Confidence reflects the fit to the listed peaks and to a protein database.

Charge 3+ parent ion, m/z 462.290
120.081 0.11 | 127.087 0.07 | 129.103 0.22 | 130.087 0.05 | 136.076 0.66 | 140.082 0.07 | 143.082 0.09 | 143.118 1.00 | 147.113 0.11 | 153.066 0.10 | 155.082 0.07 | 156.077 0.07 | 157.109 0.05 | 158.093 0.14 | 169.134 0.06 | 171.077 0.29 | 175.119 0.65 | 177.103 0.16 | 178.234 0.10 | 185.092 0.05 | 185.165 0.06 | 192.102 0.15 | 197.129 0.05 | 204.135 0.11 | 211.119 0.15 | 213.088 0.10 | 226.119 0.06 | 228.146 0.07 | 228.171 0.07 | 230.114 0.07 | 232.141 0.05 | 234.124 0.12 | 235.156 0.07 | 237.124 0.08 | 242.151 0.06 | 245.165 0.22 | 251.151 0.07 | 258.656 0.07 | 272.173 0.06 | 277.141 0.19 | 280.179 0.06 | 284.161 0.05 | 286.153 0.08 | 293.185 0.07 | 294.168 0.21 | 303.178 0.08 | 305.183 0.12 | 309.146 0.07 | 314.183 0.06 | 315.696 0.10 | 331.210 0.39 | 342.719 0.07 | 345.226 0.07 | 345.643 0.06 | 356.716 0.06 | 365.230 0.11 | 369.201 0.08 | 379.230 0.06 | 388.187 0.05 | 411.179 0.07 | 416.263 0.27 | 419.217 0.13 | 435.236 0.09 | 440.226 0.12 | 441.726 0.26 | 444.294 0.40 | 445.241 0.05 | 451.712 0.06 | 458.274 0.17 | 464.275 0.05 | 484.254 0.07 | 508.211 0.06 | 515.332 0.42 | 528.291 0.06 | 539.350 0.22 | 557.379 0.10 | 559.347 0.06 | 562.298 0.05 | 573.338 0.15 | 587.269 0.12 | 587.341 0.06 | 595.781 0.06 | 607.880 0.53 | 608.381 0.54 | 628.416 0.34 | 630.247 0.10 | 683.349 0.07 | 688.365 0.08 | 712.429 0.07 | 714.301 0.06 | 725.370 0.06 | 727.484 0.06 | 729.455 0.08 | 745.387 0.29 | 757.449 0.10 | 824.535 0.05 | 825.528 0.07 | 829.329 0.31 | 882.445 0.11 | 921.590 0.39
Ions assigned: 143.118 -> a1, 175.119 -> y1, 608.381 -> y10++ isotope, 607.880 -> y10++, 515.332 -> y4, 921.590 -> y8, 628.416 -> y5, 416.263 -> y3, 539.350 -> y9++, 158.093 -> y1-NH3, 757.449 -> b6, 303.178 -> y2, 286.153 -> y2-NH3, 729.455 -> a6, 379.230 -> b6++, 280.179 -> a2, 727.484 -> y6, 464.275 -> b3, 157.109 -> y1-H2O, 824.535 -> y7
Proposed peptide: [Carbamidomethyl]-LHRPPVIVLQR [0.85]
PTMs: carbamidomethylation on the N-terminus
Chemical formula: C63H109N21O14
Calculated monoisotopic mass: 1383.8463 Da
Bond coverage: 10 of 10
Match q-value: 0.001
From protein: Serine protease HTRA1 (HTRA1, Q92743)
Species: Homo sapiens

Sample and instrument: Species sampled: Homo sapiens. Recorded for this sample: material: nucleus pulposus; treatment: ex vivo explant culture with heavy arginine and lysine in hypoxia (1% oxygen); time: 7 days; medium: arginine- and lysine-free alpha-MEM with 10% dialysed FBS, Arg6 and Lys4. Digestion: trypsin. Peptides were fragmented with HCD and the spectra were recorded on Orbitrap Fusion Lumos.